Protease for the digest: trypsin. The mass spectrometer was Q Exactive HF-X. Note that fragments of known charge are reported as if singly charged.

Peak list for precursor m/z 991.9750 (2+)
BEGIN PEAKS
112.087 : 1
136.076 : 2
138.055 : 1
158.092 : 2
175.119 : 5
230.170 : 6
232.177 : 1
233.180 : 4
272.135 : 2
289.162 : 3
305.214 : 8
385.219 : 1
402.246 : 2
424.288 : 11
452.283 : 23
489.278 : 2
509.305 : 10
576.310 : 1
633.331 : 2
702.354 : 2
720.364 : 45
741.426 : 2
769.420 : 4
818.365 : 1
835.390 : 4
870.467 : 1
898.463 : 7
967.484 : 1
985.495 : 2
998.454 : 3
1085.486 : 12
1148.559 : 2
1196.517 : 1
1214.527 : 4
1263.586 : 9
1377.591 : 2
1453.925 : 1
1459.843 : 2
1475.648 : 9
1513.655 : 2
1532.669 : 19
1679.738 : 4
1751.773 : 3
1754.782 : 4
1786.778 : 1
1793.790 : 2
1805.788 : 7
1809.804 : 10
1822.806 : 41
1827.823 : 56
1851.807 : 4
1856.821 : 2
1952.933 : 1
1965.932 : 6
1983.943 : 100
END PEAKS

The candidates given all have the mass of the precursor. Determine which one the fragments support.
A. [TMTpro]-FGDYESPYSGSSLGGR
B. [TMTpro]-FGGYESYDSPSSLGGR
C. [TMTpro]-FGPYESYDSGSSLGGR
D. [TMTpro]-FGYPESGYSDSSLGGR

Which one? C, [TMTpro]-FGPYESYDSGSSLGGR. The number of matched b and y ions is 10 for A, 7 for B, 19 for C and 13 for D.

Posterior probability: 0.99
Peak labels:
- 112.087: Imm-R-17
- 136.076: Imm-Y
- 158.092: y1-17
- 175.119: y1
- 272.135: y3-17
- 289.162: y3
- 305.214: whole tag
- 385.219: y4-17
- 402.246: y4
- 424.288: a1
- 452.283: b1
- 489.278: y5
- 509.305: b2
- 576.310: y6
- 633.331: y7
- 702.354: y8-18
- 720.364: y8
- 741.426: a4
- 769.420: b4
- 818.365: y9-17
- 835.390: y9
- 870.467: a5
- 898.463: b5
- 967.484: b6-18
- 985.495: b6
- 998.454: y10
- 1085.486: y11
- 1148.559: b7
- 1196.517: y12-18
- 1214.527: y12
- 1263.586: b8
- 1377.591: y13
- 1513.655: y15-18